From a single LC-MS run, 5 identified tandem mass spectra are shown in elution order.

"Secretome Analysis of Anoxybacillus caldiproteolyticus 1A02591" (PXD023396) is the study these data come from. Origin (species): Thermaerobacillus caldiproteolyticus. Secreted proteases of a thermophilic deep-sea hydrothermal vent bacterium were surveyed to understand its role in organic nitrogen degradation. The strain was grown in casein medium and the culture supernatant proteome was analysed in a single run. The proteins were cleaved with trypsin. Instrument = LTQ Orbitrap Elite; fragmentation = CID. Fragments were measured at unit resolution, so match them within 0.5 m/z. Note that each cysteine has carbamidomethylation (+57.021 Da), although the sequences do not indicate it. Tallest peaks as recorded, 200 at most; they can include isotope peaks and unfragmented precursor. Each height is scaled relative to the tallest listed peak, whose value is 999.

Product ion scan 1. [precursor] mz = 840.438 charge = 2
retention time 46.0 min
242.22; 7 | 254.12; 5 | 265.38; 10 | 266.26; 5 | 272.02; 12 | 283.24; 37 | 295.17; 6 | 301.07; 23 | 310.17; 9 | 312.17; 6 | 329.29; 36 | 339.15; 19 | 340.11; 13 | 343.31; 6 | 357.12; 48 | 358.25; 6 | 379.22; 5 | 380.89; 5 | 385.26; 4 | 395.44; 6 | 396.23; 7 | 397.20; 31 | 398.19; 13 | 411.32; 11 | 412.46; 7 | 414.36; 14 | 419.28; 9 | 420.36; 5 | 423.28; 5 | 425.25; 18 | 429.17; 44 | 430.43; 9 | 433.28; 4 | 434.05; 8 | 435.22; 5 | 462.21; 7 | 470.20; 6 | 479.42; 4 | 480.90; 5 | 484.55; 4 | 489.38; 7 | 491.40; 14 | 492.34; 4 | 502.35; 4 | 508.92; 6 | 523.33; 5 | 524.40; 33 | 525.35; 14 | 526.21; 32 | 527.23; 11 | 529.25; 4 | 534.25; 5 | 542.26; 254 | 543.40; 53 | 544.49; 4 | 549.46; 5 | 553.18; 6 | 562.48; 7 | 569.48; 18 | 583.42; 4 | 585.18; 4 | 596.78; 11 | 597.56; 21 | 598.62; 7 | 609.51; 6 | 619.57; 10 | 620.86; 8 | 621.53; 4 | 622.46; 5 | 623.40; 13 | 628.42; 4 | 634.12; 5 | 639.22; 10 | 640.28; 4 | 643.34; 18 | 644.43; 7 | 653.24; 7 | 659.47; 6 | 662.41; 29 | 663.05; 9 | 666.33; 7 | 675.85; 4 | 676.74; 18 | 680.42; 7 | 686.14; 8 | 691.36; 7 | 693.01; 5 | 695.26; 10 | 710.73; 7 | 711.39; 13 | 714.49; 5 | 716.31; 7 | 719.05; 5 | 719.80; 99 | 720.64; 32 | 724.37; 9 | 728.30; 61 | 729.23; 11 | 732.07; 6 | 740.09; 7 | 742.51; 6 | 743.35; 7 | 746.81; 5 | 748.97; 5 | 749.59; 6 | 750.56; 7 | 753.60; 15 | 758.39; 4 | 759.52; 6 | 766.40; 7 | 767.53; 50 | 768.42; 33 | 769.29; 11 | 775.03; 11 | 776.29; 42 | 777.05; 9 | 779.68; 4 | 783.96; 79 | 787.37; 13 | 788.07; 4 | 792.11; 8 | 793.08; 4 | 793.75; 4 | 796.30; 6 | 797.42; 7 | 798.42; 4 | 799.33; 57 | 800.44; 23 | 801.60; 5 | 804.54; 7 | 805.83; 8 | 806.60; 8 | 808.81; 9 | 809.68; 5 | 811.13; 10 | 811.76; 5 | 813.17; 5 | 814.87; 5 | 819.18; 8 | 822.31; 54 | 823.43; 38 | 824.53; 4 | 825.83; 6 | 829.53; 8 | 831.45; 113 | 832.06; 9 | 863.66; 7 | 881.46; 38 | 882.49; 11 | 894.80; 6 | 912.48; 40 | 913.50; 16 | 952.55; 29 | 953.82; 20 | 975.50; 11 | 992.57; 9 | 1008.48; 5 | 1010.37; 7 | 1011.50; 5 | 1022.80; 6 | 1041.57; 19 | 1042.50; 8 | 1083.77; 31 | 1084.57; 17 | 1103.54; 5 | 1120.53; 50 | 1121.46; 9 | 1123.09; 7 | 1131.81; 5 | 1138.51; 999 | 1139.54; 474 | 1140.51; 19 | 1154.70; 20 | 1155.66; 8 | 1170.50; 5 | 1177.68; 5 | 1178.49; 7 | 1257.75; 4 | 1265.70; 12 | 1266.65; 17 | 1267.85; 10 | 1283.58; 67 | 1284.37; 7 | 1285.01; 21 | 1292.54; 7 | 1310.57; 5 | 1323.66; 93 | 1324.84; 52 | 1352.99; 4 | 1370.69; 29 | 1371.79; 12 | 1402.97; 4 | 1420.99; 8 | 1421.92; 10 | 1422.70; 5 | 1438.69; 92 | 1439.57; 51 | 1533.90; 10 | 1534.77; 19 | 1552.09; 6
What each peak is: 526.21 is y4, 728.30 is y6 +MA, 799.33 is y7 +A, 912.48 is y8 +L, 1138.51 is y10 +PE, 1323.66 is y12 +GK, 662.41 is y12 2+, 1438.69 is y13 +D, 719.80 is y13 2+, 783.96 is y14 2+ +K, 357.12 is b3 +IKD, 542.26 is b5 +GK, 768.42 is b7 +PE, 881.46 is b8 +L, 952.55 is b9 +A, 1283.58 is b12 +MAE, 1370.69 is b13 +S, 1120.53 is y10-H2O, 524.40 is b5-H2O, 329.29 is a3, 831.45 is prec-H2O 2+, 358.25 is b3 isotope, 525.35 is b5-H2O isotope, 527.23 is y4 isotope, 543.40 is b5 isotope, 729.23 is y6 isotope, 769.29 is b7 isotope, 800.44 is y7 isotope, 882.49 is b8 isotope, 913.50 is y8 isotope, 1121.46 is y10-H2O isotope, 1139.54 is y10 isotope, 1324.84 is y12 isotope, 1371.79 is b13 isotope, 1439.57 is y13 isotope
Best hit: IKDGKPELAMAESYK
Confidence: confident
Protein: Oligopeptide transport system substrate-binding protein (HNR31_001697, A0A7W0BXU7); Position in protein: 84-98; Species: Thermaerobacillus caldiproteolyticus

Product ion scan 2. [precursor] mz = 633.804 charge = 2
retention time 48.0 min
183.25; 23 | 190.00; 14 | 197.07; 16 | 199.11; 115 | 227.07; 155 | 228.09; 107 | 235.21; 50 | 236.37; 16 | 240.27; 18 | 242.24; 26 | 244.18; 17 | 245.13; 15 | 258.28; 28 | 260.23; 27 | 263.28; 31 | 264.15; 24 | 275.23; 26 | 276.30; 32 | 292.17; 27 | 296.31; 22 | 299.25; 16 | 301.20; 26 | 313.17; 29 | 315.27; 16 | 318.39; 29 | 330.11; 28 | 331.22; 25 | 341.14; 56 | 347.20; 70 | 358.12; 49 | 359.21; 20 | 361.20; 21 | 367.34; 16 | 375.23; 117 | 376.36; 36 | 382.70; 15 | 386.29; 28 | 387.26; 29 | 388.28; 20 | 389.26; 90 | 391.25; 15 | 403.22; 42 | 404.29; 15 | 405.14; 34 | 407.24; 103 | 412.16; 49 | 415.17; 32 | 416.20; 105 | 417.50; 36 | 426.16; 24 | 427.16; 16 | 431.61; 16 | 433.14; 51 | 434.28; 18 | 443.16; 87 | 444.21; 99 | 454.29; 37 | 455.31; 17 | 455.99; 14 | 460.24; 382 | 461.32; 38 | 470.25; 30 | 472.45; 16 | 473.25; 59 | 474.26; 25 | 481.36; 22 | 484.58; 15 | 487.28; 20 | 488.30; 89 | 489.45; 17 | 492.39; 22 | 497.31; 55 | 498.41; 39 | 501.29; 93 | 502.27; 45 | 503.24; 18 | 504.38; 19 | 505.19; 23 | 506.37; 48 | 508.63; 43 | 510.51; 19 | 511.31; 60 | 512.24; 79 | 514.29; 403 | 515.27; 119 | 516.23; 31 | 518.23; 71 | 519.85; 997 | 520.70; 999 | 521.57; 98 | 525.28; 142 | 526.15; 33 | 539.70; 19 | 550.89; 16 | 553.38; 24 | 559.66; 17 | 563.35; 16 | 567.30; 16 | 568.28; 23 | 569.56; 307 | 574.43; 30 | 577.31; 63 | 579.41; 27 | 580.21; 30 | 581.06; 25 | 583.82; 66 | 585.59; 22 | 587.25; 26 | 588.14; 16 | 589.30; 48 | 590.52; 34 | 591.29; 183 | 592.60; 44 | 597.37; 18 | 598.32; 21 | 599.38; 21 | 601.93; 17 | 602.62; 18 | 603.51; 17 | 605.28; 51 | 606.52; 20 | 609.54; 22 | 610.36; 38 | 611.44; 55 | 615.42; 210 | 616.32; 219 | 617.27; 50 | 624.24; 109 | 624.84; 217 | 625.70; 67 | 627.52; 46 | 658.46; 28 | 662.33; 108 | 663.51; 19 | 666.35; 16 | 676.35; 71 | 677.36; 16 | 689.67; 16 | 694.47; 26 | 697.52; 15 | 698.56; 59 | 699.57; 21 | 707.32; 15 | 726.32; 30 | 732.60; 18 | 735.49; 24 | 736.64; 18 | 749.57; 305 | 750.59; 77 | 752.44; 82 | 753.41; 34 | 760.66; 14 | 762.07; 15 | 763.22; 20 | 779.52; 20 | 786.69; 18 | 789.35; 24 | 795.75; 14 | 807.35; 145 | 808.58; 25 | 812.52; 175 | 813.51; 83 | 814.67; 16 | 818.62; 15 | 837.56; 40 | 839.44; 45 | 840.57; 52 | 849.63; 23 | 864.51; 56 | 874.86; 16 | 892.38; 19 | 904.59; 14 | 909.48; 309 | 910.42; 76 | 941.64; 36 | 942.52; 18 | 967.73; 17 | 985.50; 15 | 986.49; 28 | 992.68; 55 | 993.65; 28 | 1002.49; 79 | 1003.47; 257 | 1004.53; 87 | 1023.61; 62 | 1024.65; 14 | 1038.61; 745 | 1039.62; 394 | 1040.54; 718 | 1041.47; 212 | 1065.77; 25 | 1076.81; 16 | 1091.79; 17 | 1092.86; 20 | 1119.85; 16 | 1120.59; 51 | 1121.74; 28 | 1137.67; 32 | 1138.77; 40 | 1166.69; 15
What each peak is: 275.23 is y2 +QK, 403.22 is y3 +Q, 460.24 is y4 +G, 591.29 is y5 +M, 662.33 is y6 +A, 749.57 is y7 +S, 375.23 is y7 2+, 909.48 is y8 +C, 1040.54 is y9 +M, 520.70 is y9 2+, 227.07 is b2 +II, 518.23 is b4 +MC, 605.28 is b5 +S, 676.35 is b6 +A, 807.35 is b7 +M, 864.51 is b8 +G, 1120.59 is b10 +QQ, 443.16 is y4-NH3, 587.25 is b5-H2O, 789.35 is b7-H2O, 199.11 is a2, 624.84 is prec-H2O 2+, 404.29 is y3 isotope, 461.32 is y4 isotope, 663.51 is y6 isotope, 677.36 is b6 isotope, 750.59 is y7 isotope, 910.42 is y8 isotope, 1041.47 is y9 isotope, 1121.74 is b10 isotope
Best hit: IIMCSAMGQQK
Confidence: confident
Protein: Two-component system chemotaxis response regulator CheY (HNR31_003251, A0A7V9Z9G5); Position in protein: 77-87; Species: Thermaerobacillus caldiproteolyticus

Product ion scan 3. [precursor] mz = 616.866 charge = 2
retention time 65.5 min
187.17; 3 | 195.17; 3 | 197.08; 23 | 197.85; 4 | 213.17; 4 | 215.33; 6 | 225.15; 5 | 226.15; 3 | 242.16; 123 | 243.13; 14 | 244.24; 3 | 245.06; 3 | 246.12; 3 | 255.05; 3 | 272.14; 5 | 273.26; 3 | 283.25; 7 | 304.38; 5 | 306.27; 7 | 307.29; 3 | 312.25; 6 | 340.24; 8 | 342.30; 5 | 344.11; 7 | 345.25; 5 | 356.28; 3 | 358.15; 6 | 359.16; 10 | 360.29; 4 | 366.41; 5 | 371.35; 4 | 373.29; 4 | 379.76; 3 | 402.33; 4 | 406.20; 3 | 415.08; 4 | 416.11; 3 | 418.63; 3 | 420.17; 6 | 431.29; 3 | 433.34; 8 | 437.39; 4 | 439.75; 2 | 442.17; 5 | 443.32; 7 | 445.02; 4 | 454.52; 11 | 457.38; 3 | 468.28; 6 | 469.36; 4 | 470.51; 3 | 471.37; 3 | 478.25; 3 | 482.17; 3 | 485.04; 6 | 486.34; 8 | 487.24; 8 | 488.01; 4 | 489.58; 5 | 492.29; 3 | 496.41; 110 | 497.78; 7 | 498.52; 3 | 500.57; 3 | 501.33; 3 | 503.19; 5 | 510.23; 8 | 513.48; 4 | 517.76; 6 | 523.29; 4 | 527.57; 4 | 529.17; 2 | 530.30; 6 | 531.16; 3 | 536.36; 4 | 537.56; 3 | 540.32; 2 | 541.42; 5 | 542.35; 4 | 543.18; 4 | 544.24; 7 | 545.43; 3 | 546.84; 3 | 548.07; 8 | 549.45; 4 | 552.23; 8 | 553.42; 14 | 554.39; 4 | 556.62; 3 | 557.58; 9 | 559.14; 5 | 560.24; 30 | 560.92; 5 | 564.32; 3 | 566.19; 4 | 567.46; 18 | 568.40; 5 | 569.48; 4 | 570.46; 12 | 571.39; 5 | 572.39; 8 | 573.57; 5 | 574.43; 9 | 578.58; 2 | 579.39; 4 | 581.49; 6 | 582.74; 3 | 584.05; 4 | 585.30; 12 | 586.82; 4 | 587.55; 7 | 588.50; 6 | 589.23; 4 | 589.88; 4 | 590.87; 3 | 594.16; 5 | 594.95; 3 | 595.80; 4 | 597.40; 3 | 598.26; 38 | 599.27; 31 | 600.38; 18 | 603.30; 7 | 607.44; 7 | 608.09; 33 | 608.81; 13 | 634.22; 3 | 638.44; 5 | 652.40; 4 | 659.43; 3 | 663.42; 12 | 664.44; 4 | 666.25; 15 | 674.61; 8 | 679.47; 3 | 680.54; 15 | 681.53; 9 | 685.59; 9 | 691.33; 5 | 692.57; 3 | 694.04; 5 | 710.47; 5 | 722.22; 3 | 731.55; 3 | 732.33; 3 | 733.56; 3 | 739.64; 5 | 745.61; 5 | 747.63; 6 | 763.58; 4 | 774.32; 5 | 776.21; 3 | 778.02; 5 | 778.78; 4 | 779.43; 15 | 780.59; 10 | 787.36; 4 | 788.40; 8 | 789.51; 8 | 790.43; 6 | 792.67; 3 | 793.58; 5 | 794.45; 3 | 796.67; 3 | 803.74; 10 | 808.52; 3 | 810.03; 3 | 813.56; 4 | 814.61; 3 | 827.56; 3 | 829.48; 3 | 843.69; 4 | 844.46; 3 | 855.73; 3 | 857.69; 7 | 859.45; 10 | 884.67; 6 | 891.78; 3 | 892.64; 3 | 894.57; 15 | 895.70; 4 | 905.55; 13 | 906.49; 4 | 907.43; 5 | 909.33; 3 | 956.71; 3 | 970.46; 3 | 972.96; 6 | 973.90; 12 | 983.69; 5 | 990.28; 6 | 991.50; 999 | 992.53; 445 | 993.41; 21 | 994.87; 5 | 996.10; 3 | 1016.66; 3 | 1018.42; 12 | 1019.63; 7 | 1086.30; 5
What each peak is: 991.50 is y9, 496.41 is y9 2+, 560.24 is y10 2+ +K, 242.16 is b2 +LK, 608.09 is prec-H2O 2+, 992.53 is y9 isotope
Best hit: LKPDVIFATTK
Confidence: confident
Protein: Iron complex transport system substrate-binding protein (HNR31_001418, A0A7V9Z5X2); Position in protein: 129-139; Species: Thermaerobacillus caldiproteolyticus

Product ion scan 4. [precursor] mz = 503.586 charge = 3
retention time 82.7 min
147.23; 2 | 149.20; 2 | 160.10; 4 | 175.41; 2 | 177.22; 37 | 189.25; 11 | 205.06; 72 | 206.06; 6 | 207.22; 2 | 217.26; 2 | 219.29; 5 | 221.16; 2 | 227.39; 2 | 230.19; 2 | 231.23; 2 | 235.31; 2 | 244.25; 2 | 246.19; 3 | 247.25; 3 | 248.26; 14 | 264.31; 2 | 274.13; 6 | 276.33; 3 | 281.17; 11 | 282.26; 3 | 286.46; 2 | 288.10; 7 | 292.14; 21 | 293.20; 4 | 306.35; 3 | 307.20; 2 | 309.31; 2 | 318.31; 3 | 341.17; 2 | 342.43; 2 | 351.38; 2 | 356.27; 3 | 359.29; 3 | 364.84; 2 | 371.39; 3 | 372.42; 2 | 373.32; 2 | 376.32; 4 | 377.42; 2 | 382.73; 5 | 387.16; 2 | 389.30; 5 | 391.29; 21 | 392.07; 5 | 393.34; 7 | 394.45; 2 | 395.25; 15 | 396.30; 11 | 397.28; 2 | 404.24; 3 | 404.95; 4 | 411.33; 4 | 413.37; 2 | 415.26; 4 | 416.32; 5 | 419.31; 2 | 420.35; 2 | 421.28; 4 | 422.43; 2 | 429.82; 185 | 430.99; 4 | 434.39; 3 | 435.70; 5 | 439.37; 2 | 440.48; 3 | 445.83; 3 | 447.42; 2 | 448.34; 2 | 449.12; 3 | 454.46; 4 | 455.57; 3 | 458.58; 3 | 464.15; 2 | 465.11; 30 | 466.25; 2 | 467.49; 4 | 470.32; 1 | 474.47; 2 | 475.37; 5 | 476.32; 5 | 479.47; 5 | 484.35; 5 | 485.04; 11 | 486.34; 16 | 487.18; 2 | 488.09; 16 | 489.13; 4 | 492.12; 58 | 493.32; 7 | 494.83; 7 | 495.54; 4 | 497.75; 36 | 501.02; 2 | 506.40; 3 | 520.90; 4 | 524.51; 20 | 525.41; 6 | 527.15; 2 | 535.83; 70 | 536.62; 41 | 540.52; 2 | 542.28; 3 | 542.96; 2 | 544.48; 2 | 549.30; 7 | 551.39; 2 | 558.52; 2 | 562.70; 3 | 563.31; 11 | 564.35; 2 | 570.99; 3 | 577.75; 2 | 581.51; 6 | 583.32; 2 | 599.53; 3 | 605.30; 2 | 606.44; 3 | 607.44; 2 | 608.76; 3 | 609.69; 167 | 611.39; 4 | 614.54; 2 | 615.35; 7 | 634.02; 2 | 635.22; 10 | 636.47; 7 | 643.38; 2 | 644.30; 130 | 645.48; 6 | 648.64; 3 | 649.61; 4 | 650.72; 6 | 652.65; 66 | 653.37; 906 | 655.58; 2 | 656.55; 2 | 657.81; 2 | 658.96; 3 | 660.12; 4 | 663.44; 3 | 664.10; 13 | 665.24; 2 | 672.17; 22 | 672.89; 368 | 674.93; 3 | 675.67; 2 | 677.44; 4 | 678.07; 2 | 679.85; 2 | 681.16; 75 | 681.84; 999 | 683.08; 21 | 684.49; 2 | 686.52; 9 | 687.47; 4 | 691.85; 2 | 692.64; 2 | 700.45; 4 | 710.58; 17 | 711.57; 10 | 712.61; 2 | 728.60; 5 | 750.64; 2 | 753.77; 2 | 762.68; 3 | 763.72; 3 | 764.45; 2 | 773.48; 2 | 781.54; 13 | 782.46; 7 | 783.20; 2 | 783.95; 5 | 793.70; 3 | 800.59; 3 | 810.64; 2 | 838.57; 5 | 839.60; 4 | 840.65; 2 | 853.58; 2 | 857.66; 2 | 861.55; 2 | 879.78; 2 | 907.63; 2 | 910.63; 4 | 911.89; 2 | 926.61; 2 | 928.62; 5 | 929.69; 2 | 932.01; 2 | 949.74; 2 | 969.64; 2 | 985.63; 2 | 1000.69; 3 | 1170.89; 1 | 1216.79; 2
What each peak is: 653.37 is y5, 391.29 is y6 2+ +K, 465.11 is y7 2+ +F, 535.83 is y9 2+ +AA, 609.69 is y10 2+ +F, 205.06 is b2 +FG, 292.14 is b3 +S, 429.82 is y11-H2O 3+, 177.22 is a2, 644.30 is y11-NH3 2+ or y11-H2O 2+, 497.75 is prec-H2O 3+
Best hit: FGSFAAFKEEFTK
Confidence: confident
Protein: Superoxide dismutase (HNR31_000242, A0A7W0BXE2); Position in protein: 109-121; Species: Thermaerobacillus caldiproteolyticus

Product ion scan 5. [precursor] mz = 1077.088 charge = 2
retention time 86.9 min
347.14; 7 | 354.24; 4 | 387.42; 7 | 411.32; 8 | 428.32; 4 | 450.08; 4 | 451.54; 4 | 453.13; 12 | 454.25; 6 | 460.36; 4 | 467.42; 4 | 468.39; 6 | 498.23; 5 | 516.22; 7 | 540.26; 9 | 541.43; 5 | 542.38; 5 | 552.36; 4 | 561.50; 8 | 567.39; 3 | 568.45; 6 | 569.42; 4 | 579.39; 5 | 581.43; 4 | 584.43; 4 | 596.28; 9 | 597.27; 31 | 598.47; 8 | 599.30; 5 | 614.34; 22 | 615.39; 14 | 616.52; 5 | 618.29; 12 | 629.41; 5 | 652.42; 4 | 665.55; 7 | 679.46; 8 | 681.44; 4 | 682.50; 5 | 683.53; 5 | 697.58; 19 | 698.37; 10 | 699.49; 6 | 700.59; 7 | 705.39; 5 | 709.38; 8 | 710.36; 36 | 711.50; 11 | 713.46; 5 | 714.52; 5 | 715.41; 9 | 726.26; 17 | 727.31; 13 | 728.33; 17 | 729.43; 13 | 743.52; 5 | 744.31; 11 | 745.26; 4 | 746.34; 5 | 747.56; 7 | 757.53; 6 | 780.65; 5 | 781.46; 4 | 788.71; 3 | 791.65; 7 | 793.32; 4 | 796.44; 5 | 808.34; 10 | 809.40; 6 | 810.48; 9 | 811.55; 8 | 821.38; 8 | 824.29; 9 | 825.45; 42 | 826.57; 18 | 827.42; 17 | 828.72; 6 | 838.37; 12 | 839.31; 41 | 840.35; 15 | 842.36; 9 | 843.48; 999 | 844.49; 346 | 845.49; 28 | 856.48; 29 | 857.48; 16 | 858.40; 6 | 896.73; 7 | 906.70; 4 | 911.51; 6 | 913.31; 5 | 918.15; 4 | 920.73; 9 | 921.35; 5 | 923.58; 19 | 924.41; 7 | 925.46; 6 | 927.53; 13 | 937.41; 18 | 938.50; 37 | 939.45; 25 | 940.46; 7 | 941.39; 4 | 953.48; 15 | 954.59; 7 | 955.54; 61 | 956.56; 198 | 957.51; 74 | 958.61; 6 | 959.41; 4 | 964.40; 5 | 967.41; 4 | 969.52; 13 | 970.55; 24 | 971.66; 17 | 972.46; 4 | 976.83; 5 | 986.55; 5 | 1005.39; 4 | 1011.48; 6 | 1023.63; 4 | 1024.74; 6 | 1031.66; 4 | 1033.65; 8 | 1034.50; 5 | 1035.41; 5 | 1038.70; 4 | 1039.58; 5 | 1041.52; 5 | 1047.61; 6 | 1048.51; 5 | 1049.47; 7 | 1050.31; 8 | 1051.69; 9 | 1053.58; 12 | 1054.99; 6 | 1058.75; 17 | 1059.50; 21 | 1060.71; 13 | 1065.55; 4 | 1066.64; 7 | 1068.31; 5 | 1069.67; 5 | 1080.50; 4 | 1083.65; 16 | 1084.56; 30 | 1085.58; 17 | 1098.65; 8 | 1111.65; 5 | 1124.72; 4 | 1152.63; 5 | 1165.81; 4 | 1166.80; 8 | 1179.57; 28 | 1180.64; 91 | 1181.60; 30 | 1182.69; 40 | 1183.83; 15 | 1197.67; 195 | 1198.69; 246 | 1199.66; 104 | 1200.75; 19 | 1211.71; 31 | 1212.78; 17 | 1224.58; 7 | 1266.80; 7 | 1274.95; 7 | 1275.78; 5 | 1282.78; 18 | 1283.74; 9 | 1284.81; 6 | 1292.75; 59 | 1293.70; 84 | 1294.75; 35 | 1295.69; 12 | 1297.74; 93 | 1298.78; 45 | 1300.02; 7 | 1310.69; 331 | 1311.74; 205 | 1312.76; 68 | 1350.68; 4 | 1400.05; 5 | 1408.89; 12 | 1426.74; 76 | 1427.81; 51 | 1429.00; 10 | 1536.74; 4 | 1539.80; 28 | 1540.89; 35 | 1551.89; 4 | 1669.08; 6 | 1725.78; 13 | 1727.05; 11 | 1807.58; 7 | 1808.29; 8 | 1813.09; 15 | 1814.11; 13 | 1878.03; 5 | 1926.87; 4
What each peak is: 843.48 is y8, 956.56 is y9 +I, 1198.69 is y11 +EL, 1297.74 is y12 +V, 1426.74 is y13 +E, 1539.80 is y14 +I, 614.34 is b6, 856.48 is b8 +IE, 955.54 is b9 +V, 1084.56 is b10 +E, 1197.67 is b11 +L, 1310.69 is b12 +I, 825.45 is y8-H2O, 597.27 is b6-NH3, 710.36 is b7-NH3, 839.31 is b8-NH3, 938.50 is b9-NH3, 1179.57 is b11-H2O, 1292.75 is b12-H2O, 1293.70 is b12-NH3, 1180.64 is b11-NH3 or y11-H2O, 711.50 is b7-NH3 isotope, 826.57 is y8-H2O isotope, 840.35 is b8-NH3 isotope, 844.49 is y8 isotope, 857.48 is b8 isotope, 957.51 is y9 isotope, 1085.58 is b10 isotope, 1199.66 is y11 isotope, 1294.75 is b12-NH3 isotope, 1298.78 is y12 isotope, 1311.74 is b12 isotope, 1427.81 is y13 isotope
Best hit: QVLSGEIEVELIPQGTLAEK
Confidence: confident
Protein: 3-oxoacid CoA-transferase subunit A (HNR31_002149, A0A7W0BY65); Position in protein: 87-106; Species: Thermaerobacillus caldiproteolyticus